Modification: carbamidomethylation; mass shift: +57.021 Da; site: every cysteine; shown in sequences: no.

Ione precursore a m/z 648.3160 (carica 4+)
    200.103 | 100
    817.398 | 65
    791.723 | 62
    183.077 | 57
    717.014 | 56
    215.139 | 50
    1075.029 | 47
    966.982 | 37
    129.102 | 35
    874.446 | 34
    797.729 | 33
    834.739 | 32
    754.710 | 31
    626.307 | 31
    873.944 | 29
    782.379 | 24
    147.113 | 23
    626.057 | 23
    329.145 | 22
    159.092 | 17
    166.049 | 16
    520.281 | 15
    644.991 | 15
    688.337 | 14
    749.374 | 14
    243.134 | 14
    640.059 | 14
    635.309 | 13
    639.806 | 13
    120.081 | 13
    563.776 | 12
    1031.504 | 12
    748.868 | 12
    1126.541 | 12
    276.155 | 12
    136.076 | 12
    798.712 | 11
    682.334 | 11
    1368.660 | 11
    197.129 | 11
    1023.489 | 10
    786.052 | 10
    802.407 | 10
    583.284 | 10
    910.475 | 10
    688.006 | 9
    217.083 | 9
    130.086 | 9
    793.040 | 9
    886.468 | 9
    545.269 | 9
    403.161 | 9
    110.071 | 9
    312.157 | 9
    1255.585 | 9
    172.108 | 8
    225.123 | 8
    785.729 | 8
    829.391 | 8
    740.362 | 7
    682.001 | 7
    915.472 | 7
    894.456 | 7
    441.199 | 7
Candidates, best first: {"AQELSEWIHQLESEKFDLMEK": "99%"}
Molecular formula: C115H176N28O38S
Precursor error: -2.8 ppm
Matched intensity: 73%
Cleavages seen: 17 of 20
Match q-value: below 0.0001
Protein match: Troponin T, slow skeletal muscle (Tnnt1, O88346)
Position in protein: 207-227
Species: Mus musculus
Neutral mass: 2589.235 Da
Residues whose order the peaks leave open: A1-Q2, S13-E14, L18-M19
Fragment annotation:
147.11 → y(1)
276.16 → y(2)
520.28 → y(4)
635.31 → y(5)
782.38 → y(6)
910.48 → y(7)
1126.54 → y(9)
563.78 → y(9)^2
1255.59 → y(10)
1368.66 → y(11)
748.87 → y(12)^2
817.40 → y(13)^2
545.27 → y(13)^3
873.94 → y(14)^2
966.98 → y(15)^2
644.99 → y(15)^3
1031.50 → y(16)^2
688.01 → y(16)^3
1075.03 → y(17)^2
717.01 → y(17)^3
754.71 → y(18)^3
797.73 → y(19)^3
200.10 → b(2)
329.15 → b(3)
129.10 → y(1)-H2O
130.09 → y(1)-NH3
740.36 → y(12)-NH3^2
183.08 → b(2)-NH3
172.11 → a(2)
215.14 → int. EL-CO
217.08 → int. SE
225.12 → int. EL-H2O
243.13 → int. EL
403.16 → int. SEW
110.07 → imm H
120.08 → imm F
159.09 → imm W
688.34 → y(16)^3 iso1
749.37 → y(12)^2 iso1
874.45 → y(14)^2 iso1

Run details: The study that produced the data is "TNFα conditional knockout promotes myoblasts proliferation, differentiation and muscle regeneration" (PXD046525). The sample was prepared from Mus musculus. Nuclear/cytoplasmic protein kit extraction, sonication, acetone precipitation, trypsin digestion, DTT/IAA; nanoLC (EASY-nLC 1200, 25 cm C18, 90 min gradient) on Orbitrap Exploris 480 with FAIMS (-45/-65 V), DDA top-25 HCD. Experimental condition: material: primary myoblasts; genotype: floxed control (Tnf flox); time: 2 days differentiation; extract: nuclear protein fraction. Peptides were produced with trypsin as the protease. MS2 spectra: HCD, acquired on Orbitrap Exploris 480.